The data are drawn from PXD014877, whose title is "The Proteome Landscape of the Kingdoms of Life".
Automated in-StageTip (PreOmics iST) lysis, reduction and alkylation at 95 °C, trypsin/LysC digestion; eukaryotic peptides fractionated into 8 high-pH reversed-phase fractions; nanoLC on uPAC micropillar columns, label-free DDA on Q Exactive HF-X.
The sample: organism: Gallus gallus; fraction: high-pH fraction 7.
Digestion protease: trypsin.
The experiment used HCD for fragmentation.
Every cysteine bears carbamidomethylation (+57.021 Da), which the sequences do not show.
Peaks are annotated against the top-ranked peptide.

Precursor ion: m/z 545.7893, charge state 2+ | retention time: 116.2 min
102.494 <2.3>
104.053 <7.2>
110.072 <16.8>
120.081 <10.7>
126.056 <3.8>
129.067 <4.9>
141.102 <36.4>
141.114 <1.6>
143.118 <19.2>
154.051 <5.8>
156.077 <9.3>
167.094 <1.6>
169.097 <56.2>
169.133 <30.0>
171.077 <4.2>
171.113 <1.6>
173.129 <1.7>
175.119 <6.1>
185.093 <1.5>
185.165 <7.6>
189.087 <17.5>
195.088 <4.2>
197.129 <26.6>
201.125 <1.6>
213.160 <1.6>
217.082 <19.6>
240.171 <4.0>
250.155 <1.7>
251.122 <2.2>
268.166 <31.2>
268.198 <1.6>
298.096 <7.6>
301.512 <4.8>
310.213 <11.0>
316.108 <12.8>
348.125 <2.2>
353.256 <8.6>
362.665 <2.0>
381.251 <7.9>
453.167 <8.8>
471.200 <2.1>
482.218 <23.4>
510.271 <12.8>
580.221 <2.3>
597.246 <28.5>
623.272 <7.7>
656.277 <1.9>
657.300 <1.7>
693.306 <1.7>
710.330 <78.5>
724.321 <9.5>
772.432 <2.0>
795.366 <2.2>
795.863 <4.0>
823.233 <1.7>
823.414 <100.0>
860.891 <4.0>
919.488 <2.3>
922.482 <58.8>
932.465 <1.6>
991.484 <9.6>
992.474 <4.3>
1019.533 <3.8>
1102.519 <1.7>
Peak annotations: 175.119 (y1), 482.218 (y3), 597.246 (y4), 710.330 (y5), 823.414 (y6), 922.482 (y7), 1019.533 (y8), 510.271 (y8++), 169.097 (b2), 268.166 (b3), 381.251 (b4), 580.221 (y4-NH3), 693.306 (y5-NH3), 250.155 (b3-H2O), 141.102 (a2), 240.171 (a3), 353.256 (a4), 169.133 (internal PV-CO), 185.165 (internal VI-CO), 197.129 (internal PV), 213.160 (internal VI), 310.213 (internal PVI), 120.081 (imm. F)
Interpretation: APVIIDCFR
How sure: 99%
Alternatives: none
Mods: only the fixed ones
Error: -0.0 ppm
Share of listed intensity explained: 71%
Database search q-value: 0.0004